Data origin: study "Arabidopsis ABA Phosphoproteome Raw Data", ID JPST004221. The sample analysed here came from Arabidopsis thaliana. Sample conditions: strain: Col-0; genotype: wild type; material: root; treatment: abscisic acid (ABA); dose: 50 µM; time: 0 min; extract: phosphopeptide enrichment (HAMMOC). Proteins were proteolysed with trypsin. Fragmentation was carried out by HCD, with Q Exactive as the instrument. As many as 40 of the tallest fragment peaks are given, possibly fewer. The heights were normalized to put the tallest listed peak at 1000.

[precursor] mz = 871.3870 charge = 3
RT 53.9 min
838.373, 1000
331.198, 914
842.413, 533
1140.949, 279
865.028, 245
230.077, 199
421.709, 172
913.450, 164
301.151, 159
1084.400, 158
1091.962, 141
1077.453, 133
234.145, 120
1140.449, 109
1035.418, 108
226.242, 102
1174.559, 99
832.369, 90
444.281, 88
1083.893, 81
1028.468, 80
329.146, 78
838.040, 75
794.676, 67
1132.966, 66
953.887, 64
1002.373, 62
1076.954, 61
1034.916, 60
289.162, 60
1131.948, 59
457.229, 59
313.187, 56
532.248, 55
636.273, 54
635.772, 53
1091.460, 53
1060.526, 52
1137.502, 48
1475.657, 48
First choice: TKYGQDAC(cam)NVGDEGGFAPNVQDNR
Conf.: 90%
Mods: carbamidomethylation on C8 | Theoretical neutral mass: 2611.1357 Da | Mass error: +1.3 ppm | Explained intensity: 21% | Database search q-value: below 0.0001 | Residues whose order the peaks leave open: T1-V10, G11-E13, P18-V20, Q21-D22, N23-R24
Annotation: [(289.16, "y2"), (421.71, "y7^2+"), (457.23, "y8^2+"), (532.25, "y4"), (842.41, "y7"), (913.45, "y8"), (1060.53, "y9"), (1137.50, "b10"), (1174.56, "y11"), (1475.66, "y14")]